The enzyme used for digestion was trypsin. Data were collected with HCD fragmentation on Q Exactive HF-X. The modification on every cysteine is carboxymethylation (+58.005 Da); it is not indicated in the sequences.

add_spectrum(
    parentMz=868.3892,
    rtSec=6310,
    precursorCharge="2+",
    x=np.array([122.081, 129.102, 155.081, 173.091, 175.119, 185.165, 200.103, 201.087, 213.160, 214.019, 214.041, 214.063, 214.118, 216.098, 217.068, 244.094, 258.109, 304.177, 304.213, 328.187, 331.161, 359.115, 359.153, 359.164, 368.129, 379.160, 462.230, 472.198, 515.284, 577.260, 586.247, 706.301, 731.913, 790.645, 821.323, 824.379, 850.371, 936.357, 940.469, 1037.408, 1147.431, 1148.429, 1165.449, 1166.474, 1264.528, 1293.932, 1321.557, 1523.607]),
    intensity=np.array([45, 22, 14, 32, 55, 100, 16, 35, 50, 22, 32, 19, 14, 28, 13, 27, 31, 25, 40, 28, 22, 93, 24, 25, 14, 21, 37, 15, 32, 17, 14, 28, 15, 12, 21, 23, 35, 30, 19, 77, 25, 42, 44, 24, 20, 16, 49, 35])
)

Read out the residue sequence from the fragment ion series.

The precursor at m/z 868.3892, charge 2+, has a neutral mass of 1734.764 Da.

y series (read from the C-terminus; start 19.018, water plus a proton):
y1 175.119: +156.101 = R
y 462.230: +287.111 = a gap, perhaps T + W
y 577.260: +115.030 = D
y 706.301: +129.041 = E
y 821.323: +115.022 = D
y 936.357: +115.034 = D
y 1037.408: +101.051 = T
y 1165.449: +128.041 = Q
y 1264.528: +99.079 = V
y 1321.557: +57.029 = G
y 1523.607: +202.050 = a gap, perhaps D + S
Mass difference, last y ion to MH+: 212.16 = a gap, perhaps L/I + V

b ladder (N-terminus first), start = proton (1.007):
b2 213.160: +212.153 = a gap, perhaps L/I + V
b3 328.187: +115.027 = D

Across the two ladders, b 328.187 to the complement of y 1321.557: 87.03 = S

Result: [gap 212.153]DSGVQTDDED[gap 287.111]R, incomplete where a mass is shown.

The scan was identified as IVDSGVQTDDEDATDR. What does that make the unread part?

The gap of 212.153 is IV, calculated 212.152.
The gap of 287.111 is ATD, calculated 287.112.
The peptide's calculated mass is 1734.754 Da.

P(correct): 0.99
Peak labels:
155.081	internal-AT-H2O
173.091	internal-AT
175.119	y1
185.165	a2
213.160	b2
328.187	b3
359.153	internal-VDSG
462.230	y4
577.260	y5
706.301	y6
821.323	y7
936.357	y8
1037.408	y9
1148.429	y10-NH3
1165.449	y10
1264.528	y11
1321.557	y12
1523.607	y14